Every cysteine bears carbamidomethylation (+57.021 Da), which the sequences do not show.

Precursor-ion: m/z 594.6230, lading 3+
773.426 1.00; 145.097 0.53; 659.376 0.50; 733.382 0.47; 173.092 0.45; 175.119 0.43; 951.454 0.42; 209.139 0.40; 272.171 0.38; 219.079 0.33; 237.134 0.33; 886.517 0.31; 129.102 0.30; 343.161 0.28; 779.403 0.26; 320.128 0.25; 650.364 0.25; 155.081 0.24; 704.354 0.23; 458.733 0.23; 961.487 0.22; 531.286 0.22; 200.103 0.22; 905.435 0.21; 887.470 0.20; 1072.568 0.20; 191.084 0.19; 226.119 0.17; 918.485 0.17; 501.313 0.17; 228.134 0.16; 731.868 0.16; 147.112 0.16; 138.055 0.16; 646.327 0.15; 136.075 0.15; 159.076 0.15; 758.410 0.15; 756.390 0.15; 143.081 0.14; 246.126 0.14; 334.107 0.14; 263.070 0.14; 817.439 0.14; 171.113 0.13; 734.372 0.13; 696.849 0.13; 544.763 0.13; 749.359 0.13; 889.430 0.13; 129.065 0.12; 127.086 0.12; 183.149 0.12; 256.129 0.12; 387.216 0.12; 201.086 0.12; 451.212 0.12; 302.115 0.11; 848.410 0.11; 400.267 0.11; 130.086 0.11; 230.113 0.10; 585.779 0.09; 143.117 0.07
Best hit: TAM(+15.99)ATAM(+15.99)DAINGTTKPR (very high, 99%)
Modified residues: oxidation on M3 and oxidation on M7
Chemical formula: C71H124N22O27S2
Calculated monoisotopic mass: 1780.8448 Da
Backbone bonds with an ion: 10 of 16
Taxon: Phaeocystis antarctica
Neutral mass: 1780.847 Da
Stretches of unproven order: T1-A2, A4-M7, D8-A9, G12-T13
Fragment matches: a2 = 145.10, b2-H2O = 155.08, b2 = 173.09, y1 = 175.12, b3-CH4SO = 256.13, y2 = 272.17, b3-H2O = 302.12, b3 = 320.13, internal AM(+15.99)D = 334.11, y7²⁺ = 387.22, y3 = 400.27, y4 = 501.31, y6 = 659.38, y14²⁺ = 731.87, y7 = 773.43, y8 = 886.52, y10 = 1072.57
Probably mixed in: GAAATIDAAAQTK (2+, m/z 594.82): b2 = 129.07, y1 = 147.11, b3 = 200.10, y7 = 704.35, y8 = 817.44, y9 = 918.49

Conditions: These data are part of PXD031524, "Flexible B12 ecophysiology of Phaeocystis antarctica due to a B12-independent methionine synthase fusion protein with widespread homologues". The sample was taken from Phaeocystis antarctica. The proteins had been digested by trypsin. Note that the instrument was Q Exactive.